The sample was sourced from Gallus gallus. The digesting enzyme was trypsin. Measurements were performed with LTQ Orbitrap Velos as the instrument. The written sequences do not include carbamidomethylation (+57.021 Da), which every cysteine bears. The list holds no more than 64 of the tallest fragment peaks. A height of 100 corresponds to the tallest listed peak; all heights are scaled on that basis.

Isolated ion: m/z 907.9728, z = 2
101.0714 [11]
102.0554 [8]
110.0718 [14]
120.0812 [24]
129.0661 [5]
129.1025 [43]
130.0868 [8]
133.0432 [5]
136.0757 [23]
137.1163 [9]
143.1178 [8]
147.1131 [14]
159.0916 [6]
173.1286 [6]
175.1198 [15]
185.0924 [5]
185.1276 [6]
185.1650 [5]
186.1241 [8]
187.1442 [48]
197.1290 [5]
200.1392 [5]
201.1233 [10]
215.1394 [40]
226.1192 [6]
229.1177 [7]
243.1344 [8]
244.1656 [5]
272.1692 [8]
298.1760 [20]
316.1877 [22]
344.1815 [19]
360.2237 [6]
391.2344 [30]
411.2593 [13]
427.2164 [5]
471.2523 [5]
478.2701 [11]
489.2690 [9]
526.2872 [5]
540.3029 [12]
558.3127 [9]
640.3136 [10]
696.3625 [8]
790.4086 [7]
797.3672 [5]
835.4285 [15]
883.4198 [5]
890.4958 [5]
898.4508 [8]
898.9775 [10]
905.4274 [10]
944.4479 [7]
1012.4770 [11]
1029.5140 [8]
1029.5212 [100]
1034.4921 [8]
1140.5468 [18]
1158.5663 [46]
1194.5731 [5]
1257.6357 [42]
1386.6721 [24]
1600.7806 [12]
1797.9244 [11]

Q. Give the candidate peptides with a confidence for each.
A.
1. TITLEVEPNDTIENVK	99%

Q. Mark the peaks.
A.
m/z 1029.52: y9
m/z 187.14: a2
m/z 1158.57: y10
m/z 129.10: y1-H2O
m/z 1257.64: y11
m/z 215.14: b2
m/z 1386.67: y12
m/z 316.19: b3
m/z 298.18: b3-H2O
m/z 344.18: internal TLE
m/z 1140.55: y10-H2O
m/z 147.11: y1
m/z 411.26: b4-H2O
m/z 540.30: b5-H2O
m/z 201.12: internal EV-CO
m/z 898.98: p-H2O^2+
m/z 558.31: b5
m/z 489.27: y4
m/z 102.06: imm E
m/z 130.09: y1-NH3
m/z 243.13: internal LE
m/z 229.12: internal EV
m/z 360.22: y3
m/z 197.13: b2-H2O
m/z 471.25: y4-H2O

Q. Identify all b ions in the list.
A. b2, b3 and b5.

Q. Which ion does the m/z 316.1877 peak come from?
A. m/z 316.1877 represents b3, namely the first 3 residues (TIT), charge 1+.

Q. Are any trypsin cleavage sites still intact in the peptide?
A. Missed sites: 0.

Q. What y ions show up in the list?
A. y1, y3, y4, y9, y10, y11 and y12.